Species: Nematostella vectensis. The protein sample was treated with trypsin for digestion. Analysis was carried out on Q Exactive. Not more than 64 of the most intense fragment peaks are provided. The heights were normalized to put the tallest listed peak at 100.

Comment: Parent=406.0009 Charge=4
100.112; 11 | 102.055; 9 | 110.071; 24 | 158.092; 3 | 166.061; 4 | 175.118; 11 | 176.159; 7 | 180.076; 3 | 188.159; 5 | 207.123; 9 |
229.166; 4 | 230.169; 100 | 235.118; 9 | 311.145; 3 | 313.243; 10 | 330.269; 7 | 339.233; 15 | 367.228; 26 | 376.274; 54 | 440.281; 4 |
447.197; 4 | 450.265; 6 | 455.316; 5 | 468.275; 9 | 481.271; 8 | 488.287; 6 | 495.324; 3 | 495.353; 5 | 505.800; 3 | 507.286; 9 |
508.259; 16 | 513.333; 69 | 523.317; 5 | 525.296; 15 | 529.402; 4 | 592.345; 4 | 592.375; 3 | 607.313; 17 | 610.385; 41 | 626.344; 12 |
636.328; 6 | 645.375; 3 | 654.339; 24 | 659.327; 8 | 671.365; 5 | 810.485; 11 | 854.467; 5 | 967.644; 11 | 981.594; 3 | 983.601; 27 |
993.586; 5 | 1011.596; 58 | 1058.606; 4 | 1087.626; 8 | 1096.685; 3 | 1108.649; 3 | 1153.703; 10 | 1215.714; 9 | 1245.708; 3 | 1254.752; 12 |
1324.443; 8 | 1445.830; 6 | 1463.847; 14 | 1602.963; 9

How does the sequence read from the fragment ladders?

With m/z 406.0009 and charge 4+, the precursor has a neutral mass of 1619.974 Da.

y-ion series, C-terminus onward, starting at 19.018 (water plus a proton):
y1 376.274: +357.256 = K(+229.16)
y2 513.333: +137.059 = H
y3 610.385: +97.052 = P
y4 967.644: +357.259 = K(+229.16)
y5 1096.685: +129.041 = E
y6 1153.703: +57.018 = G
y7 1254.752: +101.049 = T
The last y ion falls 366.23 short of MH+, which corresponds to H with the terminal +229.16

Reading the b ions from the N-terminus, with a proton (1.007) as the start:
b1 367.228: +366.221 = H with the terminal +229.16
b2 468.275: +101.047 = T
b3 525.296: +57.021 = G
b4 654.339: +129.043 = E
b5 1011.596: +357.257 = K(+229.16)
b6 1108.649: +97.053 = P
b7 1245.708: +137.059 = H
What is left from the last b ion to MH+ less water: 357.26 = K(+229.16)

The assignment is (tmt)-HTGEK(tmt)PHK(tmt), and calculation gives its mass as 1619.972 Da.

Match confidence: high, 99%
Peak identities:
mz,ion
102.055,imm. E
110.071,imm. H
207.123,internal PH-CO
230.169,intact tag
235.118,internal PH
339.233,a1
367.228,b1
376.274,y1
440.281,a2
450.265,b2-H2O
455.316,internal K(tmt)P
468.275,b2
495.324,y2-H2O
507.286,b3-H2O
513.333,y2
525.296,b3
592.375,y3-H2O
610.385,y3
626.344,a4
636.328,b4-H2O
645.375,internal TGEK(tmt)
654.339,b4
967.644,y4
983.601,a5
993.586,b5-H2O
1011.596,b5
1096.685,y5
1108.649,b6
1153.703,y6
1245.708,b7
1254.752,y7